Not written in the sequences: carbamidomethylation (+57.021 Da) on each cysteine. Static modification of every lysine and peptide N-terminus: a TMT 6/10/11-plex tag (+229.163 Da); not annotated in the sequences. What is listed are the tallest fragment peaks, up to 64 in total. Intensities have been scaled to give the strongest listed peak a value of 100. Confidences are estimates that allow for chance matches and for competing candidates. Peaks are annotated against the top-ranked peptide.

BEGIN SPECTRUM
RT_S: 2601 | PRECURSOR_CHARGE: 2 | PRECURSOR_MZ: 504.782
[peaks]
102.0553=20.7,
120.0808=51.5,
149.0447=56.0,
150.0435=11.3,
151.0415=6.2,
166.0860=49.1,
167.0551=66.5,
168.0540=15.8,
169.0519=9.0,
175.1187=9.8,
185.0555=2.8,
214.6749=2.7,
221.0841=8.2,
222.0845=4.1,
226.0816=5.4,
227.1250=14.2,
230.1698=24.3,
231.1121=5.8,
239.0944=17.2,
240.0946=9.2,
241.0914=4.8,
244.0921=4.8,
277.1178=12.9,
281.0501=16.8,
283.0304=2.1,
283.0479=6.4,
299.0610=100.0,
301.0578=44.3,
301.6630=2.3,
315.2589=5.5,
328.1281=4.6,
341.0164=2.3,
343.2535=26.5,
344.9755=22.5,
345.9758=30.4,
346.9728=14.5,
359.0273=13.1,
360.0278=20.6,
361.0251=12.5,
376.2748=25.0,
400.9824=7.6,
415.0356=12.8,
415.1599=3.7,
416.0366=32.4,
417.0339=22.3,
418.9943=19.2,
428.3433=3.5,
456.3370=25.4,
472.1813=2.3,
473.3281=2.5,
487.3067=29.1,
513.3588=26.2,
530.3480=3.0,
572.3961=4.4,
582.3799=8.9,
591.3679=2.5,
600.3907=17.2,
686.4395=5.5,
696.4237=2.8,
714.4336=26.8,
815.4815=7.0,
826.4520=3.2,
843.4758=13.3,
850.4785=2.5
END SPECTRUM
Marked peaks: y1 = 166.0860; b1 = 343.2535; b2 = 456.3370; b3 = 513.3588; b4 = 600.3907; b5 = 714.4336; b6 = 843.4758; y2-18 = 277.1178; b4-18 = 582.3799; b5-18 = 696.4237; b6-17 = 826.4520; a1 = 315.2589; a2 = 428.3433; a4 = 572.3961; a5 = 686.4395; a6 = 815.4815; imm E = 102.0553; imm F = 120.0808; intact tag = 230.1698
Call: LIGSNEF (almost certain)
Modifications: only the fixed ones
Formula: C43[13C]4H74N9[15N]O14
Monoisotopic mass: 1007.5491 Da
Protein match: ABC transporter substrate-binding protein (DQK91_15525, A0A6P1ZGX9)
Protein positions: 106-112
Species: Oceanidesulfovibrio marinus
Observed mass: 1007.549 Da
Residues whose order the peaks leave open: none

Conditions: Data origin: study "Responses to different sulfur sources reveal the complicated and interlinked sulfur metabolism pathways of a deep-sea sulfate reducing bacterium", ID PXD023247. Origin (species): Oceanidesulfovibrio marinus. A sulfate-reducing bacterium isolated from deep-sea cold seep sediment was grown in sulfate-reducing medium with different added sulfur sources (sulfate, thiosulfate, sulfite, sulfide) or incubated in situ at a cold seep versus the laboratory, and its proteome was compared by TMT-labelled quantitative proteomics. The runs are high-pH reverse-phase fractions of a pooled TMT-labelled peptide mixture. The sample: run type: fraction series; strain: CS1; material: cells. The peptides come from proteins digested with trypsin. The spectra come from Q Exactive Plus, and fragmentation was by HCD.